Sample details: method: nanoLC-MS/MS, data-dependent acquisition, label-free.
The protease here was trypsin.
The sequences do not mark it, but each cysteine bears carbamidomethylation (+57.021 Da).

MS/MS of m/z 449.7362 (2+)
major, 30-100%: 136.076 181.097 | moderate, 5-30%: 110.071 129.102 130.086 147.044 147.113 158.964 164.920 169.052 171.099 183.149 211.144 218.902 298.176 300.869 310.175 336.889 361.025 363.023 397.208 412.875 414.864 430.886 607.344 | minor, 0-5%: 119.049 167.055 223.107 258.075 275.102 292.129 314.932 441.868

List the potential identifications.
YQPISYK
ID confidence: 0.98

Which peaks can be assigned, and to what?
y1-H2O 129.102, y1-NH3 130.086, immonium Y 136.076, y1 147.113, b2-NH3 275.102, b2 292.129, int(PIS) 298.176, y2 310.175, y3 397.208, y5 607.344